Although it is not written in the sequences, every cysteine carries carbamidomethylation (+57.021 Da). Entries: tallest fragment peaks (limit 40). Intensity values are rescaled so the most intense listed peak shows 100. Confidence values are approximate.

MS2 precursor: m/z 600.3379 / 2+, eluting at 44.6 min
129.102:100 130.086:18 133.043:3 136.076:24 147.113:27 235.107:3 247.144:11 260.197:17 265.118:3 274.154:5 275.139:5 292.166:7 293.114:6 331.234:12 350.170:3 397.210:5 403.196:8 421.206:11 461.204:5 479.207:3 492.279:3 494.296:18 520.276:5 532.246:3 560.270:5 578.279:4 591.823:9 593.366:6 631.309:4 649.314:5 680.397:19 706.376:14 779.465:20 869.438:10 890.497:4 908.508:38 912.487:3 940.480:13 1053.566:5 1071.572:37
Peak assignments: y1 = 147.113, y2 = 260.197, y3 = 331.234, y4 = 494.296, y5 = 593.366, y6 = 680.397, y7 = 779.465, y8 = 908.508, y9 = 1071.572, b2 = 292.166, b3 = 421.206, b4 = 520.276, b6 = 706.376, b7 = 869.438, b8 = 940.480, b9 = 1053.566, y1-H2O = 129.102, y1-NH3 = 130.086, y8-H2O = 890.497, b2-H2O = 274.154, b2-NH3 = 275.139, b3-H2O = 403.196, a4 = 492.279, a8 = 912.487, precursor-NH3 2+ = 591.823, int(YA) = 235.107, int(YE-CO) = 265.118, int(YE) = 293.114, int(SVY) = 350.170, Imm-Y = 136.076
Candidate sequences:
1) KYEVSVYALK	99%
Elemental formula: C57H90N12O16
Monoisotopic mass: 1198.6598 Da
Error: +1.2 ppm
Cleavages seen: 9 of 9
Protein: Fibronectin (FN1, P02751)
Taxon: Homo sapiens
Precursor neutral mass: 1198.661 Da
Termini: one end was not made by the enzyme

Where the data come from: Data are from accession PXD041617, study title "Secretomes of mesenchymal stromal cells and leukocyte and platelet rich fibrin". Species sampled: Homo sapiens. Experimental condition: material: L-PRF conditioned medium; extract: conditioned medium, 3 kDa ultrafiltration. Protease: trypsin. Run on LTQ Orbitrap Elite, fragmented with HCD.